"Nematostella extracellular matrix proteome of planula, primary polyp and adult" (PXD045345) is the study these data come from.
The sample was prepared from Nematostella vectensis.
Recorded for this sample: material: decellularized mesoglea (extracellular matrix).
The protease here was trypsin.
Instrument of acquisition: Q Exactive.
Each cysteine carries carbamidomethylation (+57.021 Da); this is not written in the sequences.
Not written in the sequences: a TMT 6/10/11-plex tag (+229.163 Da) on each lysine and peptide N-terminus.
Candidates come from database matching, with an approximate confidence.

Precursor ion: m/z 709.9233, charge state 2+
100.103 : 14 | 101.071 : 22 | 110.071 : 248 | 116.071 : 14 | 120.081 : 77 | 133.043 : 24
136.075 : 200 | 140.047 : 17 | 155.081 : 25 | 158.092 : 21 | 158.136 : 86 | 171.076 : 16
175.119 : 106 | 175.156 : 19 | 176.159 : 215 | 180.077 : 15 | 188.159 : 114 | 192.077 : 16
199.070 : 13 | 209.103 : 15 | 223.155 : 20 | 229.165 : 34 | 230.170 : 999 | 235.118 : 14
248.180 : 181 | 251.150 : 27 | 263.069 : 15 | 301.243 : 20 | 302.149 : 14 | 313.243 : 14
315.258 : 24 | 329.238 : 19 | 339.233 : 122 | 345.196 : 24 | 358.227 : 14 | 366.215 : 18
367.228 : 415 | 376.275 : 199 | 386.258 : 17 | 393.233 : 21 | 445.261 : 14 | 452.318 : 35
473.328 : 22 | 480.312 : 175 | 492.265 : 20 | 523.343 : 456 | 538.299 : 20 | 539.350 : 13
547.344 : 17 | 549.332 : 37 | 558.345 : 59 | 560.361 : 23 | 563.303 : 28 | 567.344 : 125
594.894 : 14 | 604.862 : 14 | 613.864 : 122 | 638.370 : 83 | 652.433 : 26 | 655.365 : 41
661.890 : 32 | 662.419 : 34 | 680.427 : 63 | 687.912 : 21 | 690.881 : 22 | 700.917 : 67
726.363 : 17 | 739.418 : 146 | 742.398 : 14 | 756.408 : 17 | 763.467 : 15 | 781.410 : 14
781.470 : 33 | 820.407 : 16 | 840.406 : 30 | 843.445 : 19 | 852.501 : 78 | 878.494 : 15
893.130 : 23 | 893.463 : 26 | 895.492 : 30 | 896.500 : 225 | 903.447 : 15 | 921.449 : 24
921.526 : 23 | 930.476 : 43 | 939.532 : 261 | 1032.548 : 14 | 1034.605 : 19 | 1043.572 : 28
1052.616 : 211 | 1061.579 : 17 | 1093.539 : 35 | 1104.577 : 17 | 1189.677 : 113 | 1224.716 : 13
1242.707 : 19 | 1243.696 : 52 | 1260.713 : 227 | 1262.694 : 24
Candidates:
1. HLSLTDFK [confident]
PTMs: only the fixed ones | Molecular formula: C60[13C]8H109N13[15N]2O17 | Mass error: -1.0 ppm | Matched intensity: 61% | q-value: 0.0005 | Organism: Nematostella vectensis | Measured neutral mass: 1417.832 Da | Order not shown by the fragments: none
Peak annotations:
imm(H)	110.071
imm(F)	120.081
intact tag	230.170
a1	339.233
b1	367.228
y1	376.275
a2	452.318
b2	480.312
y2	523.343
a3	539.350
b3-H2O	549.332
b3	567.344
y3	638.370
a4	652.433
b4-H2O	662.419
b4	680.427
prec-H2O^2	700.917
y4	739.418
b5-H2O	763.467
b5	781.470
y5	852.501
b6-H2O	878.494
b6	896.500
y6-H2O	921.526
y6	939.532
y7-H2O	1034.605
b7	1043.572
y7	1052.616